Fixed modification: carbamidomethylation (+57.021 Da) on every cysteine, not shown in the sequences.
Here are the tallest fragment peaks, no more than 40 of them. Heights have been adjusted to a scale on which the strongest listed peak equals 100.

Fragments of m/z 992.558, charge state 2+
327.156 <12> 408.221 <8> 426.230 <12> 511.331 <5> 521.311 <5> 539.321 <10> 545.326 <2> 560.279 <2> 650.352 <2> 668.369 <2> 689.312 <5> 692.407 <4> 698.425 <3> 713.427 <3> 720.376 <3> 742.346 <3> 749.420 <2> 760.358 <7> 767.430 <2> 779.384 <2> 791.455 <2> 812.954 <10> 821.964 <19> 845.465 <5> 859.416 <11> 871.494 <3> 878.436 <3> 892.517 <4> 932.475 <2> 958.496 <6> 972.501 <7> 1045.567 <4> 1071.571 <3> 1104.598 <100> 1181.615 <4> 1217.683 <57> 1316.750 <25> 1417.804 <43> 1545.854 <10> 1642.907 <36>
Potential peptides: {"IEVPQTVLPDTVFEAVVK": "99%"}
Modifications: none | Matched intensity: 75% | From protein: Cytochrome f (petA, P56771) | Protein positions: 68-85 | Taxon: Arabidopsis thaliana | Observed mass: 1983.101 Da
Peak assignments: [(545.326, "y5"), (692.407, "y6"), (892.517, "y8"), (1104.598, "y10"), (1217.683, "y11"), (1316.750, "y12"), (1417.804, "y13"), (1545.854, "y14"), (1642.907, "y15"), (821.964, "y15^2"), (871.494, "y16^2"), (668.369, "b6"), (767.430, "b7"), (812.954, "y15-18^2"), (650.352, "b6-18"), (749.420, "b7-18"), (539.321, "PQTVL internal"), (689.312, "PDTVFE internal")]

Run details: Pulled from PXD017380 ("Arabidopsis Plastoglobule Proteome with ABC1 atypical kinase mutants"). Sample from Arabidopsis thaliana. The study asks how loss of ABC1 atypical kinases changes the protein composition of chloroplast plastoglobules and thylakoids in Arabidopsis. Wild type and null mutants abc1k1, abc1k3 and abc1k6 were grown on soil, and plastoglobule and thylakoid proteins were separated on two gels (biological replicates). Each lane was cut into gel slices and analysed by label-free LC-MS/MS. Conditions of this sample: strain: Col-0; time: 2.5 weeks growth; medium: soil, 16 hour photoperiod. Proteins were proteolysed with trypsin. What were the spectra measured on? Q Exactive.